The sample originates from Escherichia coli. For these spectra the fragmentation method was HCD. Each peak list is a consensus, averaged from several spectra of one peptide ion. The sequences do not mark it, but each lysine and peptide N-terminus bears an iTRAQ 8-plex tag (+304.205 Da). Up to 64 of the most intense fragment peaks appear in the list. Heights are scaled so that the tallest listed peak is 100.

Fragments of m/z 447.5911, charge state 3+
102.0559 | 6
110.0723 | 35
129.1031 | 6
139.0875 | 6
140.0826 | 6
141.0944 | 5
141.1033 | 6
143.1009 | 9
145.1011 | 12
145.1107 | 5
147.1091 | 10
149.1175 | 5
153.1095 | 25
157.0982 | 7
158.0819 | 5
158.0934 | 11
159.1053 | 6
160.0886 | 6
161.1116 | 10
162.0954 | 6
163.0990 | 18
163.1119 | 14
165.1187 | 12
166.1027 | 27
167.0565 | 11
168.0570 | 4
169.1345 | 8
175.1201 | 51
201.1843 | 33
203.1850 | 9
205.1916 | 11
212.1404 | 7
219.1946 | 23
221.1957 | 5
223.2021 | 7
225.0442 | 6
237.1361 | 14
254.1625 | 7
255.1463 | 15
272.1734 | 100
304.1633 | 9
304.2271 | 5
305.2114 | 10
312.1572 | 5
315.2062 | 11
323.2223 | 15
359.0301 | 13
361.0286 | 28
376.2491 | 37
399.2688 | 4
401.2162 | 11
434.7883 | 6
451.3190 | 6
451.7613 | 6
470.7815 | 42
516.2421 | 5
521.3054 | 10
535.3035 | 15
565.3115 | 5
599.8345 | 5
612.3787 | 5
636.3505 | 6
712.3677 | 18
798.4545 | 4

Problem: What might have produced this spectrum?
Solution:
1) APRPVDEPR (confidence 99%)

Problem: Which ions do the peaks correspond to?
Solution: 175.1201 is y(1) | 272.1734 is y(2) | 401.2162 is y(3) | 516.2421 is y(4) | 712.3677 is y(6) | 376.2491 is b(1) | 315.2062 is b(3)++ | 470.7815 is b(6)++ | 535.3035 is b(7)++ | 158.0934 is y(1)-NH3 | 254.1625 is y(2)-H2O | 255.1463 is y(2)-NH3 | 612.3787 is b(3)-NH3 | 312.1572 is int PVD | 565.3115 is int PRPVD | 102.0559 is Imm-E | 305.2114 is whole tag

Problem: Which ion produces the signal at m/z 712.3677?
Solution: mz=712.3677; ion=y(6); description=the last 6 residues (PVDEPR), charge 1+

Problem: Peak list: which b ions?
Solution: b1, b3, b6 and b7.

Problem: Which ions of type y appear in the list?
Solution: y1, y2, y3, y4 and y6.

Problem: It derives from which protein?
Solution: ATP-dependent zinc metalloprotease FtsH (ftsH, P0AAI3), residues 621 to 629.